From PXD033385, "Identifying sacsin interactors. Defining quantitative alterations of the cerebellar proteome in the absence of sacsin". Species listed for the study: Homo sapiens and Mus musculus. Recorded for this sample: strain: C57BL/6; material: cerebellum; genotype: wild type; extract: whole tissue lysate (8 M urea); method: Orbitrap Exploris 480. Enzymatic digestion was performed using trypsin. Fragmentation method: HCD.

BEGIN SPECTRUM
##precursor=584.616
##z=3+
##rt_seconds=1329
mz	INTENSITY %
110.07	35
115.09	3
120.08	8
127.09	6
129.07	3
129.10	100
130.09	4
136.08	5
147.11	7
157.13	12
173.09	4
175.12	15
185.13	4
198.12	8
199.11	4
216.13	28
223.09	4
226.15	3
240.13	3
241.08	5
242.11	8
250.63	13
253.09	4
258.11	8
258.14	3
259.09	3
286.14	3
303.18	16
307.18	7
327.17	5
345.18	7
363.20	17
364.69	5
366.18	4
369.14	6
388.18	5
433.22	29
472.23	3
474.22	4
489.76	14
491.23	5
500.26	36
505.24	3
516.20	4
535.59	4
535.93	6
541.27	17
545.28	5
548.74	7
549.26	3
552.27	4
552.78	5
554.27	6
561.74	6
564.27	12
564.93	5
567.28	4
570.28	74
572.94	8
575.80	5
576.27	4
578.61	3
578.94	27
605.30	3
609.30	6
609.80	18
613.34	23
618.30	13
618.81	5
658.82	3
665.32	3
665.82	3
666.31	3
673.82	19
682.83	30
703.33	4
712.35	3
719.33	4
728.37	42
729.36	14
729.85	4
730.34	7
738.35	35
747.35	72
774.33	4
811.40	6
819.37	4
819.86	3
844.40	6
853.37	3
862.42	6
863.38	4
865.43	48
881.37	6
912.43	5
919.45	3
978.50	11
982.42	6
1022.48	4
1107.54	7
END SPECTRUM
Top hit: [Carbamyl]-SKEEQELHDIHSTR
Confidence: 80%
Competing matches: anything else (confidence 20%)
Precursor neutral mass: 1750.826 Da
What each peak is:
175.12  y1
363.20  y3
500.26  y4
250.63  y4^2
613.34  y5
307.18  y5^2
728.37  y6
364.69  y6^2
865.43  y7
433.22  y7^2
978.50  y8
489.76  y8^2
1107.54  y9
554.27  y9^2
618.30  y10^2
682.83  y11^2
747.35  y12^2
811.40  y13^2
541.27  y13^3
388.18  b3
774.33  b6
545.28  y9-18^2
609.30  y10-18^2
609.80  y10-17^2
673.82  y11-18^2
738.35  y12-18^2
242.11  b2-17
561.74  b9-17^2
578.61  p-18^3
578.94  p-17^3
241.08  EE-18 internal
253.09  HD internal
258.11  EQ internal
259.09  EE internal
366.18  LHD internal
110.07  H immonium